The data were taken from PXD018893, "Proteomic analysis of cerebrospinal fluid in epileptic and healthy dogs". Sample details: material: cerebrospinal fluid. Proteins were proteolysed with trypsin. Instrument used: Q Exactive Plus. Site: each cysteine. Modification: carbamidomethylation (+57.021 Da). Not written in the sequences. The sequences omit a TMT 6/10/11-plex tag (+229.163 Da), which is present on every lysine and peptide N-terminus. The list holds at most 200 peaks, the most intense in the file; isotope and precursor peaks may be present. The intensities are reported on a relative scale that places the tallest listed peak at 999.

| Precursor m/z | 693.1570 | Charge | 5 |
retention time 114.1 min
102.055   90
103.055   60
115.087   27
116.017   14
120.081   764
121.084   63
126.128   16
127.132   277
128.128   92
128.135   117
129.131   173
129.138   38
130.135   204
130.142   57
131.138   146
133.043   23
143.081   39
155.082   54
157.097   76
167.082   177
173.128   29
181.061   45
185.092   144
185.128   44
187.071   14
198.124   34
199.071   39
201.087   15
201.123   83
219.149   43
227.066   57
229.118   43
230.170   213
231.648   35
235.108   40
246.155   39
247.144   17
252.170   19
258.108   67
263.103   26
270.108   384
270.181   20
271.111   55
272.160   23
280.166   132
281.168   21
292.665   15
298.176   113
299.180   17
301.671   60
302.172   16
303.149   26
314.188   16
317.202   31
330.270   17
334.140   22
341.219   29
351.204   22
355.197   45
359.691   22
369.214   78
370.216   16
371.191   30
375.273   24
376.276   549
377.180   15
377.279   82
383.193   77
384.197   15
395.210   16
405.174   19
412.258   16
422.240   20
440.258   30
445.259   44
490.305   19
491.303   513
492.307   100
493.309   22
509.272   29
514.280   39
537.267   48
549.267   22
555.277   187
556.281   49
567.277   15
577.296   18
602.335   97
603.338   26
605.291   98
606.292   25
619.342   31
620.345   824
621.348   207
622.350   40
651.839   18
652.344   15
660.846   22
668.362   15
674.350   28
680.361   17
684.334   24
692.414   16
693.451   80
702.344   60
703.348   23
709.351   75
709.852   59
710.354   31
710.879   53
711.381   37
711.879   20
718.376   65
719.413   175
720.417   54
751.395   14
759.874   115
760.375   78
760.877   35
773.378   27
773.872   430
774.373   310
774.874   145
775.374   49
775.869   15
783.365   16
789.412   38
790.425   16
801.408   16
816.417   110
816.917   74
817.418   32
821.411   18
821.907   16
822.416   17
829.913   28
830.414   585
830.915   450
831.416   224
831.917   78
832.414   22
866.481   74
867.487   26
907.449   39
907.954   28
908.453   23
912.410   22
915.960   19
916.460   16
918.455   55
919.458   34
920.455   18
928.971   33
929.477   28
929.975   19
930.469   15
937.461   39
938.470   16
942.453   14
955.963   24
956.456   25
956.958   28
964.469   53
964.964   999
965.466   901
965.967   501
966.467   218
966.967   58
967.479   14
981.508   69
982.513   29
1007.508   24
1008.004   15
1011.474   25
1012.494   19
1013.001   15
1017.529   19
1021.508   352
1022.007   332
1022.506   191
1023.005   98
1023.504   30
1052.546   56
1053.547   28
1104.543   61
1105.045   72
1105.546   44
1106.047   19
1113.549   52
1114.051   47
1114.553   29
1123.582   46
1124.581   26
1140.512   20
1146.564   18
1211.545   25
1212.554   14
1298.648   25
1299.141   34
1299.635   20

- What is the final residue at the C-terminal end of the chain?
  Lysine, written K.

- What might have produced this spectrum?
  SQCLAEVERDELPGDLPSLAADFVEDK
Confidence: 99%

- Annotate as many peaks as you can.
  102.055 -> imm E; 115.087 -> int. AA-CO; 120.081 -> imm F; 121.084 -> imm F iso1; 126.128 -> reporter ion; 127.132 -> reporter ion; 128.128 -> reporter ion; 128.135 -> reporter ion; 129.131 -> reporter ion; 129.138 -> reporter ion; 130.135 -> reporter ion; 130.142 -> reporter ion; 131.138 -> reporter ion; 133.043 -> imm C(cam); 143.081 -> int. AA; 155.082 -> int. PG; 157.097 -> int. PS-CO; 167.082 -> int. PS-H2O; 173.128 -> int. SL-CO; 185.092 -> int. PS; 185.128 -> int. LA; 187.071 -> int. AD; 201.087 -> int. AE; 201.123 -> int. SL; 219.149 -> int. FV-CO; 229.118 -> int. EV; 230.170 -> cleaved tag; 235.108 -> int. DF-CO; 246.155 -> y2++; 247.144 -> int. FV; 258.108 -> int. AAD; 263.103 -> int. DF; 270.108 -> int. PGD; 271.111 -> int. PGD iso1; 272.160 -> int. SLA; 280.166 -> int. LPS-H2O; 281.168 -> int. LPS-H2O iso1; 298.176 -> int. LPS; 299.180 -> int. LPS iso1; 301.671 -> y3-H2O++; 302.172 -> y3-H2O++ iso1; 317.202 -> b1+; 334.140 -> int. ADF; 351.204 -> y4-H2O++; 369.214 -> int. PSLA; 370.216 -> int. PSLA iso1; 371.191 -> int. LAAD; 376.276 -> y1+; 377.279 -> y1+ iso1; 383.193 -> int. LPGD; 384.197 -> int. LPGD iso1; 405.174 -> int. AADF; 445.259 -> b2+; 491.303 -> y2+; 492.307 -> y2+ iso1; 493.309 -> y2+ iso2; 555.277 -> int. PSLAAD; 556.281 -> int. PSLAAD iso1; 567.277 -> int. PGDLPS; 577.296 -> a3+; 602.335 -> y3-H2O+; 603.338 -> y3-H2O+ iso1; 605.291 -> b3+; 606.292 -> b3+ iso1; 620.345 -> y3+; 621.348 -> y3+ iso1; 622.350 -> y3+ iso2; 651.839 -> b9++; 652.344 -> b9++ iso1; 709.351 -> b10++; 709.852 -> b10++ iso1; 710.354 -> b10++ iso2; 710.879 -> y11++; 711.381 -> y11++ iso1; 711.879 -> y11++ iso2; 718.376 -> b4+; 719.413 -> y4+; 720.417 -> y4+ iso1; 773.872 -> b11++; 774.373 -> b11++ iso1; 774.874 -> b11++ iso2; 775.374 -> b11++ iso3; 789.412 -> b5+; 816.417 -> y13-NH3++; 816.917 -> y13-NH3++ iso1; 817.418 -> y13-NH3++ iso2; 821.411 -> b12-H2O++; 821.907 -> b12-H2O++ iso1; 822.416 -> b12-H2O++ iso2; 830.414 -> b12++; 830.915 -> b12++ iso1; 831.416 -> b12++ iso2; 831.917 -> b12++ iso3; 866.481 -> y5+; 867.487 -> y5+ iso1; 907.449 -> b14++; 907.954 -> b14++ iso1; 908.453 -> b14++ iso2; 918.455 -> b6+; 919.458 -> b6+ iso1; 920.455 -> b6+ iso2; 955.963 -> b15-H2O++; 964.964 -> b15++; 965.466 -> b15++ iso1; 965.967 -> b15++ iso2; 966.467 -> b15++ iso3; 981.508 -> y6+; 982.513 -> y6+ iso1; 1012.494 -> b16-H2O++; 1013.001 -> b16-H2O++ iso1; 1017.529 -> b7+; 1021.508 -> b16++; 1022.007 -> b16++ iso1; 1022.506 -> b16++ iso2; 1023.005 -> b16++ iso3; 1052.546 -> y7+; 1053.547 -> y7+ iso1; 1104.543 -> b18-H2O++; 1105.045 -> b18-H2O++ iso1; 1105.546 -> b18-H2O++ iso2; 1106.047 -> b18-H2O++ iso3; 1113.549 -> b18++; 1114.051 -> b18++ iso1; 1114.553 -> b18++ iso2; 1123.582 -> y8+; 1124.581 -> y8+ iso1; 1146.564 -> b8+; 1298.648 -> b22++; 1299.141 -> b22++ iso1; 1299.635 -> b22++ iso2

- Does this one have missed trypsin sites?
  Yes, 1; the enzyme did not cut after R9.